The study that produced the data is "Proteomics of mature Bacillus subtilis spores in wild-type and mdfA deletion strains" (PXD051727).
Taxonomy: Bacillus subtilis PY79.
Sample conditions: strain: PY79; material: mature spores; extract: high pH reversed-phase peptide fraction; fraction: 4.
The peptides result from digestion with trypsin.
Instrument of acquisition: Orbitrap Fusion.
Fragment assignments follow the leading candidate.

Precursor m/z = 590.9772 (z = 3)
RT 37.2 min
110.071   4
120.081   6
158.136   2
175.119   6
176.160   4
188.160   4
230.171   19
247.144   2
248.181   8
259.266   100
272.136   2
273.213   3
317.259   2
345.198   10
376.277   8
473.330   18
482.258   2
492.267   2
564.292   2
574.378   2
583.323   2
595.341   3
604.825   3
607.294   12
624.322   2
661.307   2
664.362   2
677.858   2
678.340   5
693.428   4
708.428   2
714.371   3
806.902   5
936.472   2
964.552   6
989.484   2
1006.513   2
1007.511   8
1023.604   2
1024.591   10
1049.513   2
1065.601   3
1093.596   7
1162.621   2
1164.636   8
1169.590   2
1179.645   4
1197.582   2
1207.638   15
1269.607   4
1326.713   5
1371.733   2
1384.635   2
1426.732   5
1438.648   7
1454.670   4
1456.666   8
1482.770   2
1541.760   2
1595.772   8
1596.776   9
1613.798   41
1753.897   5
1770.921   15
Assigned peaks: 175.119 y1 +R, 564.292 y4 +FQN, 678.340 y5 +N, 1164.636 y7 +K(+229.16)E, 1426.732 y9 +FD, 345.198 b1 +(+229.16)-D, 492.267 b2 +F, 607.294 b3 +D, 964.552 b4 +K(+229.16), 1093.596 b5 +E, 1207.638 b6 +N, 677.858 b7^2+ +F, 1482.770 b8 +Q, 272.136 y2-NH3, 661.307 y5-NH3, 1065.601 a5, 1179.645 a6, 1770.921 prec, 120.081 imm. F, 230.171 tag ion
Matches:
1. (+229.16)-DFDK(+229.16)ENFQNR	confident, 99%
Mods: a TMT 6/10/11-plex tag on the N-terminus and a TMT 6/10/11-plex tag on K4; Chemical formula: C72[13C]8H121N19[15N]2O24; Theoretical neutral mass: 1769.9102 Da; Intensity explained: 30%; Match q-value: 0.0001; Organism: Bacillus subtilis; Precursor neutral mass: 1769.910 Da; Order taken from the database: none